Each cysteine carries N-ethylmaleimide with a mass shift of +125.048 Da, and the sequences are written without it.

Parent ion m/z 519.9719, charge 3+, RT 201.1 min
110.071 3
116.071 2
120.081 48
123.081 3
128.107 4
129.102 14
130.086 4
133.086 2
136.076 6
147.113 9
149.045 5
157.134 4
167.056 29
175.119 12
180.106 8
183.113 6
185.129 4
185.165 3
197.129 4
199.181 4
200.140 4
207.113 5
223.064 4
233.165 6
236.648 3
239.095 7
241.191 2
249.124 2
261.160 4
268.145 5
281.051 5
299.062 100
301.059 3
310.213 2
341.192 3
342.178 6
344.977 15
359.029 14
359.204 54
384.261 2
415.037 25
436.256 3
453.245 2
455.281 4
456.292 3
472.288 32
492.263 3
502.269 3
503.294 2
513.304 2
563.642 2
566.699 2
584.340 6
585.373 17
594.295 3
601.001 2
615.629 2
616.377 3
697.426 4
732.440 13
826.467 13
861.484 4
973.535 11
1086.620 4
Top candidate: AKLAEALEFLLPSR - 99%
Mods: none; Precursor error: +0.8 ppm; Organism: Drosophila melanogaster; Residues the ladder does not order: A1-K2, L3-A4, P12-S13
Labelled peaks:
110.071 3 unassigned
116.071 2 unassigned
120.081 48 imm. F
123.081 3 unassigned
128.107 4 unassigned
129.102 14 unassigned
130.086 4 unassigned
133.086 2 unassigned
136.076 6 unassigned
147.113 9 unassigned
149.045 5 unassigned
157.134 4 internal-LA-CO
167.056 29 unassigned
175.119 12 y1
180.106 8 y3++
183.113 6 b2-NH3
185.129 4 internal-LA
185.165 3 unassigned
197.129 4 unassigned
199.181 4 unassigned
200.140 4 b2
207.113 5 unassigned
223.064 4 unassigned
233.165 6 internal-FL-CO
236.648 3 y4++
239.095 7 unassigned
241.191 2 unassigned
249.124 2 unassigned
261.160 4 internal-FL
268.145 5 unassigned
281.051 5 unassigned
299.062 100 unassigned
301.059 3 unassigned
310.213 2 unassigned
341.192 3 y3-H2O
342.178 6 y3-NH3
344.977 15 unassigned
359.029 14 unassigned
359.204 54 y3
384.261 2 b4
415.037 25 unassigned
436.256 3 unassigned
453.245 2 unassigned
455.281 4 unassigned
456.292 3 unassigned
472.288 32 y4
492.263 3 unassigned
502.269 3 unassigned
503.294 2 unassigned
513.304 2 b5
563.642 2 unassigned
566.699 2 unassigned
584.340 6 b6
585.373 17 y5
594.295 3 unassigned
601.001 2 unassigned
615.629 2 unassigned
616.377 3 unassigned
697.426 4 b7
732.440 13 y6
826.467 13 b8
861.484 4 y7
973.535 11 b9
1086.620 4 b10

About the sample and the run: The sample was sourced from Drosophila melanogaster. Digestion enzyme: trypsin. Acquired on Q Exactive Plus with HCD.